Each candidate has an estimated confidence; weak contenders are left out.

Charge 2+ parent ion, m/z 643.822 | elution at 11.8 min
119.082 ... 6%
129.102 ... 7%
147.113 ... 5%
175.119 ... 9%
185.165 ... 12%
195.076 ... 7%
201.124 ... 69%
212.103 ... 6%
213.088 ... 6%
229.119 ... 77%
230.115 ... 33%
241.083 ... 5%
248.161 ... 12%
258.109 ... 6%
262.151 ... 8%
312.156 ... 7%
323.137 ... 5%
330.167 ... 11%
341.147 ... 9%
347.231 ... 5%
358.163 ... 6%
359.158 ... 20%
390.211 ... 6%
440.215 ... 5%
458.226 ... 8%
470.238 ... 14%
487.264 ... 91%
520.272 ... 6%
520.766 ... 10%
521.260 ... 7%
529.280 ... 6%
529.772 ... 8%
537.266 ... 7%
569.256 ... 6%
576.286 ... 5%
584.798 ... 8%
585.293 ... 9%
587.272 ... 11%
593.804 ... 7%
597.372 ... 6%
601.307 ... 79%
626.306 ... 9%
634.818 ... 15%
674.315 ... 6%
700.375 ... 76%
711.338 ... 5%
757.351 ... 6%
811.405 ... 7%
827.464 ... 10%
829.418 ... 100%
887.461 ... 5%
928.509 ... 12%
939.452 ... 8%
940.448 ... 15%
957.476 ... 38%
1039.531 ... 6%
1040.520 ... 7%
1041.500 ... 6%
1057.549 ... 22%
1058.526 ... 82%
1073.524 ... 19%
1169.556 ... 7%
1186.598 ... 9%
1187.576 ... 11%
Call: VETQEVNPGASR
Match confidence: 0.99
Mods: none | Elemental formula: C52H87N17O21 | Calculated monoisotopic mass: 1285.6262 Da | Intensity explained: 77% | Cleavages seen: 10 of 11 | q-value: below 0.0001 | Observed mass: 1285.629 Da
Fragment matches:
mz,ion
175.12,y1 +R
262.15,y2 +S
390.21,y4 +GA
487.26,y5 +P
601.31,y6 +N
700.38,y7 +V
829.42,y8 +E
957.48,y9 +Q
1058.53,y10 +T
529.77,y10++
1187.58,y11 +E
229.12,b2 +VE
330.17,b3 +T
458.23,b4 +Q
587.27,b5 +E
470.24,y5-NH3
811.41,y8-H2O
940.45,y9-NH3
1040.52,y10-H2O
1041.50,y10-NH3
520.77,y10-H2O++
1169.56,y11-H2O
312.16,b3-H2O
440.22,b4-H2O
569.26,b5-H2O
201.12,a2
634.82,precursor-H2O++
212.10,internal NP
230.12,internal TQ
258.11,internal QE
341.15,internal ETQ-H2O
359.16,internal ETQ

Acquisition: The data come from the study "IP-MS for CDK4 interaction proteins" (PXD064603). Material from Homo sapiens was analysed. Proteins were cut into peptides with trypsin. Tandem mass spectra were obtained on Orbitrap Fusion Lumos by means of HCD fragmentation.